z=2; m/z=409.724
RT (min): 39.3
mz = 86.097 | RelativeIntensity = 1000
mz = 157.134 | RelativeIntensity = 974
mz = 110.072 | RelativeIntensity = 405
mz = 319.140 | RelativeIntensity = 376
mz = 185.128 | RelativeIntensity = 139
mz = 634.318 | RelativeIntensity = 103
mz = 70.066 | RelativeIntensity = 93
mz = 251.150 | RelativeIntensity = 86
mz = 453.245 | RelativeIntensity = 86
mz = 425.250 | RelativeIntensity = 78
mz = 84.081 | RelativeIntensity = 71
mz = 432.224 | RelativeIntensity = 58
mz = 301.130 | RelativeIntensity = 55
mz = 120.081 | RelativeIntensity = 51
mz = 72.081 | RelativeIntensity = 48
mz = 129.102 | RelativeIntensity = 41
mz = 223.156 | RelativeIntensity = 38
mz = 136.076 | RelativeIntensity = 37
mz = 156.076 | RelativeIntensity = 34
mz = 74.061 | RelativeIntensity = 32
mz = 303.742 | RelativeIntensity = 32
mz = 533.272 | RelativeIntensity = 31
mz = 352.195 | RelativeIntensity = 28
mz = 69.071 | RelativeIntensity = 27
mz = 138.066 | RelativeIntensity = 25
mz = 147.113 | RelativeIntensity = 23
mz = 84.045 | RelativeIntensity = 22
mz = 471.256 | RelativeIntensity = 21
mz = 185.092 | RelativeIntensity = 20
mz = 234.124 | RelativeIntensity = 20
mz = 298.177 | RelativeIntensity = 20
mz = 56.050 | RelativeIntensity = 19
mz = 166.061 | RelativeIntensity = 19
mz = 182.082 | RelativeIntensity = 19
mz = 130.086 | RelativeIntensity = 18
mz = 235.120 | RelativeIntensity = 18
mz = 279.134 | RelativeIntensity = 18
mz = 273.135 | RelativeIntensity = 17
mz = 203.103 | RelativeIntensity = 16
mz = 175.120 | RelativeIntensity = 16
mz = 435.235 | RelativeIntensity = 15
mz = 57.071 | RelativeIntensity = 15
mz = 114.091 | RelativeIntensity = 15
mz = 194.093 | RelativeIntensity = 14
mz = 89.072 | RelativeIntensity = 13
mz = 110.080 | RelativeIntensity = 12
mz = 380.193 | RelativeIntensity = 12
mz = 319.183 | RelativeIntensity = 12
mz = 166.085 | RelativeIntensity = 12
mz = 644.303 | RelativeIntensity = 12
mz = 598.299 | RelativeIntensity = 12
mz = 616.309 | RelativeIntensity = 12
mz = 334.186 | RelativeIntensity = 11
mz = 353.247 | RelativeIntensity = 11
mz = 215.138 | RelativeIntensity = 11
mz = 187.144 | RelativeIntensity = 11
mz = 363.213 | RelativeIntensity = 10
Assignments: {"74.061": "immonium T", "86.097": "immonium L/I", "110.072": "immonium H", "136.076": "immonium Y", "157.134": "a2", "182.082": "y1", "185.092": "internal-TT-H2O", "185.128": "b2", "187.144": "internal-IT-CO", "203.103": "internal-TT", "215.138": "internal-IT", "223.156": "internal-LH-CO", "251.150": "internal-LH", "301.130": "y2-H2O", "319.140": "y2", "319.183": "b6++", "334.186": "internal-TLH-H2O", "352.195": "internal-TLH", "432.224": "y3", "453.245": "internal-TTLH", "533.272": "y4", "616.309": "y5-H2O", "634.318": "y5"}
Call: AITTLHY 0.95
Modified residues: none
Chemical formula: C38H59N9O11
Explained intensity: 80%
Bonds covered: 5 of 6
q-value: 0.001
Protein: 2,3-bisphosphoglycerate-dependent phosphoglycerate mutase (gpmA, A0A3F3HHC1)
Position in protein: 61-67
Protein's organism: Fructobacillus tropaeoli
Neutral mass: 817.433 Da

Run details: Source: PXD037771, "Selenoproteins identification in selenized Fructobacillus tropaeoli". Species sampled: Fructobacillus tropaeoli. Experimental condition: strain: CRL 2034; material: cell-free extract; medium: MRSf; time: 24 h growth; extract: size-exclusion chromatography selenium peak fraction, trypsin digest. The digestion used trypsin. Instrument = Q Exactive HF; fragmentation = HCD.